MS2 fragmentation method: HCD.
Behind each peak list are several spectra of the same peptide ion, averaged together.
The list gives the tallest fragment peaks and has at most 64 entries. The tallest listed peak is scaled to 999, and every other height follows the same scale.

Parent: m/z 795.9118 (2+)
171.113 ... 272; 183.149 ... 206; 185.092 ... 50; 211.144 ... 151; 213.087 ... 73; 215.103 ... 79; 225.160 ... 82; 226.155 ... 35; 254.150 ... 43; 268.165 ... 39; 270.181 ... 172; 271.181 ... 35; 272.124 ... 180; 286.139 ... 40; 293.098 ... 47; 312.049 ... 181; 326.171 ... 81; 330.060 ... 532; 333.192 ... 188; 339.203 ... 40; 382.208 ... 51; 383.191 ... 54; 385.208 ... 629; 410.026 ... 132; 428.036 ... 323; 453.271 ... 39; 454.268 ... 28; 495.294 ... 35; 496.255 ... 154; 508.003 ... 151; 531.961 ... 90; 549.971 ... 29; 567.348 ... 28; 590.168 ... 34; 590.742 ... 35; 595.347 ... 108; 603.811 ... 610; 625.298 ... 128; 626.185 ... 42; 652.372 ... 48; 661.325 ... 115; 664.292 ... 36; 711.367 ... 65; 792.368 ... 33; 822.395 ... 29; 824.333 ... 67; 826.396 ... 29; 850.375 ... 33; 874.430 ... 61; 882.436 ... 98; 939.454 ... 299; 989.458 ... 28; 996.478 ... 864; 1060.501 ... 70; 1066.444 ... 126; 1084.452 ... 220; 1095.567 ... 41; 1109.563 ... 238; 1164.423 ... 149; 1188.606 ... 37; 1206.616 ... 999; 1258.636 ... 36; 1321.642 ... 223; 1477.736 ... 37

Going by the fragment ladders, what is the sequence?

Converting the precursor at m/z 795.9118 (2+) to neutral mass gives 1589.809 Da.

y fragments, read from the C-terminus, starting with one water and one proton (19.018):
y2 333.192: +314.174 = a gap that fits K + W (order open)
y3 496.255: +163.063 = Y
y4 625.298: +129.043 = E
y ion 882.436: +257.138 = a gap that fits E + K, or R + T (order open)
y ion 939.454: +57.018 = G
y ion 996.478: +57.024 = G
y ion 1109.563: +113.085 = L/I
y ion 1206.616: +97.053 = P
y ion 1321.642: +115.026 = D
y ion 1477.736: +156.094 = a gap that fits R, or G + V (order open)
Gap between the last y ion and the whole peptide (MH+): 113.08 = L/I

b series, read from the N-terminus, beginning at a proton (1.007):
b2 171.113: +170.106 = a gap that fits A + V, or G + L/I (order open)
b3 270.181: +99.068 = V
b4 385.208: +115.027 = D
b6 595.347: +210.139 = a gap that fits L/I + P (order open)
b7 652.372: +57.025 = G
b ion 1095.567: +443.195 = an unresolved gap
b ion 1258.636: +163.069 = Y
Last b -> MH+ - H2O (whole peptide): 314.17 = a gap that fits K + W (order open)

Joining the ladders at b 171.113 and y 1477.736: 57.03 = G

What the steps support is LGVDPLGG[257.138 Da]EY[314.174 Da]; they leave the rest open. L stands for leucine or isoleucine, which have the same mass.

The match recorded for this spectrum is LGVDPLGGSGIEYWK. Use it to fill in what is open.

SGI weighs 257.138, for the gap of 257.138.
WK weighs 314.174, for the gap of 314.174.
Peptide mass: 1589.809 Da (calculated).

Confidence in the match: confident, 99%
Labelled peaks:
333.192	y2
496.255	y3
625.298	y4
882.436	y7
939.454	y8
996.478	y9
1109.563	y10
1206.616	y11
603.811	y11^2
1321.642	y12
661.325	y12^2
1477.736	y14
171.113	b2
270.181	b3
385.208	b4
595.347	b6
652.372	b7
1095.567	b12
1258.636	b13
1188.606	y11-18
567.348	a6
183.149	int PL-28
185.092	int DP-28
211.144	int PL
213.087	int DP
215.103	int VD
268.165	int PLG
272.124	int GVD
326.171	int DPL
383.191	int DPLG
271.181	b3 M+1